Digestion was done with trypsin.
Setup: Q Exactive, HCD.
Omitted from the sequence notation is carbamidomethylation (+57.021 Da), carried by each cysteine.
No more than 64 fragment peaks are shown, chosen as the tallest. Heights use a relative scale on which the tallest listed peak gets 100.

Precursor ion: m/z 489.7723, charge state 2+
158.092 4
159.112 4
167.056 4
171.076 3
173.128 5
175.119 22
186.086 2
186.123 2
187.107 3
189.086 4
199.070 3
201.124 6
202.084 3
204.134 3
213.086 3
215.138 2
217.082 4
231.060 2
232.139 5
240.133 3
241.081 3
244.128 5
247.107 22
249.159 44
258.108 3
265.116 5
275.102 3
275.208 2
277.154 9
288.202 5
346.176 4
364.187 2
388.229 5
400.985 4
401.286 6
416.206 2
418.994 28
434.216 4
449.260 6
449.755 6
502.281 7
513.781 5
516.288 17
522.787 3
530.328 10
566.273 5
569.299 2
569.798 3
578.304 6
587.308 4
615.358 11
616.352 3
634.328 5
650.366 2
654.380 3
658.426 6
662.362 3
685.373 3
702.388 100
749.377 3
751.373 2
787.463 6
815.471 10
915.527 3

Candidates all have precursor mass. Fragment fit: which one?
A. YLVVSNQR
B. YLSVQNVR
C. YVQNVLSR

The answer is B.

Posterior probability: 0.99
Fragment annotation: y1-NH3 at 158.092 | int(SV-CO) at 159.112 | int(LS-CO) at 173.128 | y1 at 175.119 | int(SV) at 187.107 | int(LS) at 201.124 | a2 at 249.159 | b2 at 277.154 | b3-H2O at 346.176 | b3 at 364.187 | y3 at 388.229 | y4 at 516.288 | y5 at 615.358 | y6 at 702.388 | y7 at 815.471